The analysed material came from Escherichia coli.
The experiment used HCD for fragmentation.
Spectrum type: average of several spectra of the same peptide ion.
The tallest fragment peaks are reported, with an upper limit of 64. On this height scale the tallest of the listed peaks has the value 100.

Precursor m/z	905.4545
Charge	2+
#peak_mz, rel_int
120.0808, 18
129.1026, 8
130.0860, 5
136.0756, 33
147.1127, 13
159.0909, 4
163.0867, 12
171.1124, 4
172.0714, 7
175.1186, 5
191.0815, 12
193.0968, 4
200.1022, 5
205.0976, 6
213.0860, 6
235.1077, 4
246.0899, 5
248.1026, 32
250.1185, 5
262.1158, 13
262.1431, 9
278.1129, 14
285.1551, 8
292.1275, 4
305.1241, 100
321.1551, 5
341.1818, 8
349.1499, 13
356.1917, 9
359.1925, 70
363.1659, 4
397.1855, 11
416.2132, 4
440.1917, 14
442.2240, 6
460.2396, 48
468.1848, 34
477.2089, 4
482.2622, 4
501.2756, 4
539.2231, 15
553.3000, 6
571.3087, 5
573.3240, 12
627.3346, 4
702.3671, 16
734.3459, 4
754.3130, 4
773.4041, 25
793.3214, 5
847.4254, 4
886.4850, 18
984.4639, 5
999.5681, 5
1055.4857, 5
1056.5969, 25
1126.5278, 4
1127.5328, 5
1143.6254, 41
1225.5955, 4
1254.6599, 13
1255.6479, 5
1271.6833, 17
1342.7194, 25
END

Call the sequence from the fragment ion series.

Precursor m/z 905.4545 at 2+ works out to 1808.894 Da neutral mass.

In the y series, reading runs from the C-terminus and begins at water plus a proton (19.018):
y1 147.1127: +128.0949 = K
y2 262.1431: +115.0304 = D
y3 359.1925: +97.0494 = P
y4 460.2396: +101.0471 = T
y5 573.3240: +113.0844 = L/I
y6 702.3671: +129.0431 = E
y7 773.4041: +71.0370 = A
y8 886.4850: +113.0809 = L/I
y9 999.5681: +113.0831 = L/I
y10 1056.5969: +57.0288 = G
y11 1143.6254: +87.0285 = S
y12 1271.6833: +128.0579 = Q
y13 1342.7194: +71.0361 = A
From the last y ion to the intact peptide (MH+): 467.18 = unidentified residues

b series, read from the N-terminus, starting from a proton (1.007):
b1 191.0815: +190.0742 = F with the terminal +43.01
b2 248.1026: +57.0211 = G
b3 305.1241: +57.0215 = G
b4 468.1848: +163.0607 = Y
b5 539.2231: +71.0383 = A
b7 754.3130: +215.0899 = a mass that would fit N + T, or Q + S

Record: peptide [Carbamyl]-FGGYAQSGLLAEITPDK, matched; mass 1808.894 Da, calculated. The steps do not tell L from I, so the letters chosen there are not shown by the ladders.

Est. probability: 99%
Peak annotations:
- imm(F), 120.08
- y1-H2O, 129.10
- y1-NH3, 130.09
- imm(Y), 136.08
- y1, 147.11
- a1, 163.09
- int GL, 171.11
- b1, 191.08
- int AQ, 200.10
- int PD, 213.09
- int YA, 235.11
- b2, 248.10
- y2, 262.14
- int GGY, 278.11
- int GYA, 292.13
- b3, 305.12
- y3-H2O, 341.18
- int GGYA, 349.15
- y3, 359.19
- int YAQ, 363.17
- a4, 440.19
- y4-H2O, 442.22
- y4, 460.24
- b4, 468.18
- b5, 539.22
- y5, 573.32
- y12-H2O 2+, 627.33
- y6, 702.37
- b7, 754.31
- y7, 773.40
- b8-H2O, 793.32
- y8, 886.49
- y9, 999.57
- y10, 1056.60
- y11, 1143.63
- y12-NH3, 1254.66
- y12-NH3 iso1, 1255.65
- y12, 1271.68
- y13, 1342.72